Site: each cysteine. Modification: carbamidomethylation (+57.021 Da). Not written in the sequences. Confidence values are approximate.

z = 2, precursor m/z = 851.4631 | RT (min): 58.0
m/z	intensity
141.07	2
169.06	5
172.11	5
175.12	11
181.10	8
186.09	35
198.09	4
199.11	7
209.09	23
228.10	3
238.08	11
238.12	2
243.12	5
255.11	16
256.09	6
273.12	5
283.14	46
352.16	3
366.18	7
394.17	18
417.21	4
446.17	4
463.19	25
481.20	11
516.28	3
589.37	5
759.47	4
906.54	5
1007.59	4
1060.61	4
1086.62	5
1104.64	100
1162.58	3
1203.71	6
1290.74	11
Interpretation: EPGQSVPTFAVTSLLR
Confidence: 0.99
Other candidates: -
Mods: none
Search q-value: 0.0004
Labelled peaks: 175.12 = y1 | 186.09 = internal GQ | 199.11 = a2 | 209.09 = b2-H2O | 255.11 = internal GQS-H2O | 273.12 = internal GQS | 283.14 = internal PGQ | 394.17 = b4-H2O | 417.21 = internal PTFA | 481.20 = b5-H2O | 516.28 = internal PTFAV | 589.37 = y5 | 759.47 = y7 | 906.54 = y8 | 1007.59 = y9 | 1086.62 = y10-H2O | 1104.64 = y10 | 1203.71 = y11 | 1290.74 = y12

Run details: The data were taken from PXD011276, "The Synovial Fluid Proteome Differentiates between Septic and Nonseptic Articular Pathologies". The specimen is from Equus caballus. The sample: material: synovial fluid; health: healthy; collection: post mortem, abattoir; extract: ProteoMiner low-abundance protein enrichment, on-bead tryptic digest. Proteins were cut into peptides with trypsin. Source instrument: Q Exactive.